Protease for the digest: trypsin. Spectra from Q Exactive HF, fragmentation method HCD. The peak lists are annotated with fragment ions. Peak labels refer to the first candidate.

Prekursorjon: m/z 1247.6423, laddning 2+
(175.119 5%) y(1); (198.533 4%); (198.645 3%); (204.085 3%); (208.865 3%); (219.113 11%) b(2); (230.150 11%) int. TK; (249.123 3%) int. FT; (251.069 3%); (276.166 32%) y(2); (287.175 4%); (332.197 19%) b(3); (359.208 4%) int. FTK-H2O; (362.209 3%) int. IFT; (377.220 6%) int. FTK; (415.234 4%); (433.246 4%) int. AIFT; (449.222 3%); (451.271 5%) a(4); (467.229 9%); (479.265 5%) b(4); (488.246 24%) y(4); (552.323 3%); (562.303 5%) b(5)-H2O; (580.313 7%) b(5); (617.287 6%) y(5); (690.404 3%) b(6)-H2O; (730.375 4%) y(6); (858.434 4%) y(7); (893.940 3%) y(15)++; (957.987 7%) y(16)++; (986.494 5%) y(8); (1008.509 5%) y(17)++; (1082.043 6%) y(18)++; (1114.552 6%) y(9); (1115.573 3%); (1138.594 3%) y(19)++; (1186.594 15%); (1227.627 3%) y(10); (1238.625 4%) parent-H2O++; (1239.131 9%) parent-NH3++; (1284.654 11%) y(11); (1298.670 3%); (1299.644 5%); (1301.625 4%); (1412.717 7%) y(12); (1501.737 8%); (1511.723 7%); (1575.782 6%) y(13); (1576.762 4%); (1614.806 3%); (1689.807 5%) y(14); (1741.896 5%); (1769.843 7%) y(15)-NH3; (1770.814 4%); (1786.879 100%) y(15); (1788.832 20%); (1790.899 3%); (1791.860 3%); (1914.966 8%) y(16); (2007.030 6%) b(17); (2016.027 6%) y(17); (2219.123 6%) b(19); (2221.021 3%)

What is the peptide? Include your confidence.
FAIFTKPNYQGLQQQLEPDTR
Chance of being right: 99%

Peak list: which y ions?
y1, y2, y4, y5, y6, y7, y8, y9, y10, y11, y12, y13, y14, y15, y16, y17, y18 and y19.

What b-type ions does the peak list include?
b2, b3, b4, b5, b17 and b19.

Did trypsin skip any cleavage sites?
Missed sites: 0.